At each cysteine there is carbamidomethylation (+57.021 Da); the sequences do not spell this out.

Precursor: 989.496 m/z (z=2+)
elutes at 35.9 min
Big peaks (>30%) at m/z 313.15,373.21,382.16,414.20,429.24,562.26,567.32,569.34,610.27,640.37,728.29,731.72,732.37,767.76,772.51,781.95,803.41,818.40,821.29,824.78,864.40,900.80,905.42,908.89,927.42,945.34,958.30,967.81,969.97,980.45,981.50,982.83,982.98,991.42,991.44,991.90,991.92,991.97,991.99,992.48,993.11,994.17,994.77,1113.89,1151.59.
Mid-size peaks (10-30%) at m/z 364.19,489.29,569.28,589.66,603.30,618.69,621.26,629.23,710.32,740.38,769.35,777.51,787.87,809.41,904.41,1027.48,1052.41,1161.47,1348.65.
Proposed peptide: PQSVSLQSGPGHYAVPTPR [55%]; or other [45%]
Assignments: [(313.15, "b3"), (569.34, "y5"), (640.37, "y6"), (740.38, "b7"), (803.41, "b16²⁺"), (809.41, "b8-H2O"), (981.50, "b10"), (1151.59, "y11"), (1348.65, "y13-H2O")]

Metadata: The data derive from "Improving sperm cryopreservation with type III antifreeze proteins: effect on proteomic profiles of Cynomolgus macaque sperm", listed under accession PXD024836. Sample details: organism: Macaca fascicularis; material: sperm. Peptides were generated by digestion with trypsin. Instrument = timsTOF Pro.